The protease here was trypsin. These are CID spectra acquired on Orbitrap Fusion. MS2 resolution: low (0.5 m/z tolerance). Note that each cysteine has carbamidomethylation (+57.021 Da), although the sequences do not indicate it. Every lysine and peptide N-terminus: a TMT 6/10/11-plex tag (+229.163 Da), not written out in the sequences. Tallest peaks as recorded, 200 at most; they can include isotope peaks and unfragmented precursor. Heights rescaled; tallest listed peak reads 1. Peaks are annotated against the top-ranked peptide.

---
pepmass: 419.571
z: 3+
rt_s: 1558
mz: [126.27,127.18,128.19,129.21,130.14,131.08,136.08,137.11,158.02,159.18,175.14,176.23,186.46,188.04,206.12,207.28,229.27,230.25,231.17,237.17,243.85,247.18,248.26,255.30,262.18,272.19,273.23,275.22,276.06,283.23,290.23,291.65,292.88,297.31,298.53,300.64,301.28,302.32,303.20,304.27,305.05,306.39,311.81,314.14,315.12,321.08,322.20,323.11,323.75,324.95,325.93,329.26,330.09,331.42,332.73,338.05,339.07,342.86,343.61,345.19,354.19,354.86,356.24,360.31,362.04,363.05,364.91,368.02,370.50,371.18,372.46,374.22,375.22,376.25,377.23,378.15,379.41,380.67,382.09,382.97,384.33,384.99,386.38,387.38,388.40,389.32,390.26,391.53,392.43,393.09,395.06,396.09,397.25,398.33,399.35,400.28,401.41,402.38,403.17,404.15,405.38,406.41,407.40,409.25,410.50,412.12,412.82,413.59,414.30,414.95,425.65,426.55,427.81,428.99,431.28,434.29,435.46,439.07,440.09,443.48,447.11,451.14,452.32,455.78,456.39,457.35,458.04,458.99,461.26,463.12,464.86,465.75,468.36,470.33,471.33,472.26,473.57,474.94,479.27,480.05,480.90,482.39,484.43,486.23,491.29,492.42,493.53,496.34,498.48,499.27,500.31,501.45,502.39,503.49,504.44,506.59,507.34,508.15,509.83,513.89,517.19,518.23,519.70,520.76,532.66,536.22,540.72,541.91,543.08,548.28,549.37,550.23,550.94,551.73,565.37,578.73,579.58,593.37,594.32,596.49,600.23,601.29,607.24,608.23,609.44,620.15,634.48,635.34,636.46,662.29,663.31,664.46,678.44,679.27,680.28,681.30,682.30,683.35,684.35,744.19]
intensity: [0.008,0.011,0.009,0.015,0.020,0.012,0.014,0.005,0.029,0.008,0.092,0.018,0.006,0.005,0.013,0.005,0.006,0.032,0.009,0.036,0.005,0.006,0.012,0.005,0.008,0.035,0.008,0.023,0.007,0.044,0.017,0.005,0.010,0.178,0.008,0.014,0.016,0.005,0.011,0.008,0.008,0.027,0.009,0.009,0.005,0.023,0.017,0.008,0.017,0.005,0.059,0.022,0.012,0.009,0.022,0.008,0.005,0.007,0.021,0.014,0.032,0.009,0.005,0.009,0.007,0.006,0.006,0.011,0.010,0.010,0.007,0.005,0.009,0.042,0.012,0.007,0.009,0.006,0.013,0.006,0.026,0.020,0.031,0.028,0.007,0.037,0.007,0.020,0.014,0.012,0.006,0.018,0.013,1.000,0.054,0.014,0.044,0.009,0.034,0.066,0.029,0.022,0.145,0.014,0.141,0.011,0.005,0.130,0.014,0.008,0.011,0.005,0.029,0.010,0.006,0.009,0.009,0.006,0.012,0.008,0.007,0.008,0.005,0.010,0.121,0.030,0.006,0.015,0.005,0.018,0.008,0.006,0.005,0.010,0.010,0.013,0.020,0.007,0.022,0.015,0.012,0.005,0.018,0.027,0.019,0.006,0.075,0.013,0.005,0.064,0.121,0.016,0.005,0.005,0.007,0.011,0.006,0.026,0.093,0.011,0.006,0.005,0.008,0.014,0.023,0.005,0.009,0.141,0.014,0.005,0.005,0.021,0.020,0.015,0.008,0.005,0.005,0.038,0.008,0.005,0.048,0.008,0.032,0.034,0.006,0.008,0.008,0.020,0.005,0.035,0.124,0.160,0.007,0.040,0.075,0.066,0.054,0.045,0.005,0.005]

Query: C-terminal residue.
R (arginine).

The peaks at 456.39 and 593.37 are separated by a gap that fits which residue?
Spacing 136.98 -> histidine (H), residue mass 137.06.

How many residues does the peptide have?
Length: 9 residues.

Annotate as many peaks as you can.
175.14: y1, 403.17: y3, 550.23: y4, 607.24: y5, 664.46: y6, 332.73: y6(2+), 456.39: b2, 593.37: b3, 297.31: b3(2+), 541.91: b8(2+), 272.19: y2-H2O, 413.59: precursor-H2O(3+), 457.35: b2 M+1, 594.32: b3 M+1

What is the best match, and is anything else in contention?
{"ILHGGM[Oxidation]IDR": "99%"}

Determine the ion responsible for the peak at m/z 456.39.
m/z 456.39 corresponds to b2, i.e. the first 2 residues (IL), charge 1+.